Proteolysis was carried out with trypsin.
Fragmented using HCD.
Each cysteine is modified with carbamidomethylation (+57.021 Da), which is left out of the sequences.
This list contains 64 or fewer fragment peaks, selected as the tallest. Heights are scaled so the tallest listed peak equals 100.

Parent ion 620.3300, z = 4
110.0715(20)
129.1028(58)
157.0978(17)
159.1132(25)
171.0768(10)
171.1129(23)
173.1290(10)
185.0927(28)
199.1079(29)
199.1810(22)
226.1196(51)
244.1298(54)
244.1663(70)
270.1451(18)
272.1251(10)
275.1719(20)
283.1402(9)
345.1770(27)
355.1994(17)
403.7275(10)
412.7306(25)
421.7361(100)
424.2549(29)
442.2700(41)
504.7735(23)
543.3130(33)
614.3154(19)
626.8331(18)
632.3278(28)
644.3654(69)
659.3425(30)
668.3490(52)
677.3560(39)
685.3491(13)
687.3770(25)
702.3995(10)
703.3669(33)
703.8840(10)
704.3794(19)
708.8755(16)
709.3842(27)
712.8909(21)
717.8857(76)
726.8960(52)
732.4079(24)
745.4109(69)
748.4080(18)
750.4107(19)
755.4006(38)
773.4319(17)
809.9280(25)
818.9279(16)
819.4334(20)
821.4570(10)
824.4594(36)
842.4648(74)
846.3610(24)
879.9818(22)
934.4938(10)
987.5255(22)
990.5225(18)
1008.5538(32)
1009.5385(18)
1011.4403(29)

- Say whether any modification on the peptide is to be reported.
  None to report.

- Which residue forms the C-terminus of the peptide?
  Lysine, symbol K.

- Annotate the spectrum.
  244.17 = y2 +PK | 442.27 = y4 +PT | 543.31 = y5 +T | 644.37 = y6 +T | 745.41 = y7 +T | 842.46 = y8 +P | 421.74 = y8++ | 244.13 = b2 +DK | 345.18 = b3 +T | 632.33 = b6 +STV | 703.37 = b7 +A | 626.83 = b12++ | 677.36 = b13++ +T | 726.90 = b14++ +V | 818.93 = b16++ +PS | 129.10 = y1-H2O | 424.25 = y4-H2O | 824.46 = y8-H2O | 412.73 = y8-H2O++ | 504.77 = y10-H2O++ | 226.12 = b2-H2O | 614.32 = b6-H2O | 685.35 = b7-H2O | 668.35 = b13-H2O++ | 717.89 = b14-H2O++ | 809.93 = b16-H2O++ | 157.10 = int PS-CO | 171.11 = int VA | 185.09 = int PS | 199.11 = int PT | 270.15 = int APT | 110.07 = imm H | 819.43 = b16++ isotope

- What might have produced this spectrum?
  DKTSTVAPTIHTTVPSPTTTPTPK, high